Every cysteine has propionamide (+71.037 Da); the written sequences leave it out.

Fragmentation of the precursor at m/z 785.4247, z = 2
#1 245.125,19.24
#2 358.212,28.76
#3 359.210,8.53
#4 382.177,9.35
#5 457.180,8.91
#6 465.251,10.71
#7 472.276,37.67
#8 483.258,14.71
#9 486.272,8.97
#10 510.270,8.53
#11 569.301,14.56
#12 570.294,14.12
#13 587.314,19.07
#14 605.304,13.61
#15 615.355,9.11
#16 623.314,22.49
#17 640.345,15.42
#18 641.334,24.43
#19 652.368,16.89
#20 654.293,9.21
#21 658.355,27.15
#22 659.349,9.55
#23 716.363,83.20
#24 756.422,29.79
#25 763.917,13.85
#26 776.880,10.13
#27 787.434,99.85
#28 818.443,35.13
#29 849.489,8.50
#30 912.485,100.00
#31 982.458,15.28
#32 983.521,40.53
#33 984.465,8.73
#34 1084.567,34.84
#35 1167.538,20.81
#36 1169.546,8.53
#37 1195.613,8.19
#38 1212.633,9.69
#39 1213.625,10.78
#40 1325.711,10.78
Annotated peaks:
- y4, 472.276
- y6, 716.363
- y8, 912.485
- y9, 983.521
- y10, 1084.567
- y11, 1212.633
- y12, 1325.711
- b2, 245.125
- b3, 358.212
- b4, 486.272
- b5, 587.314
- b6, 658.355
- b11, 1195.613
- y6-64, 652.368
- y9-18(2+), 483.258
- b5-18, 569.301
- b5-17, 570.294
- b6-18, 640.345
Best candidate: SR[+0.9840]LQTAPVPM[+15.9949]PDLK 70% or SR[+0.9840]LQTAPVP[+15.9949]MPDLK 20%
Organism: Homo sapiens

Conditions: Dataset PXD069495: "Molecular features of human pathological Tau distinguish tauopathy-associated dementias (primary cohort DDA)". Organism(s): Homo sapiens. Experimental condition: material: cerebral cortex; clinical group: Alzheimer disease; extract: sarkosyl-insoluble fraction. Proteolysis was carried out with trypsin. The instrument used was timsTOF Pro.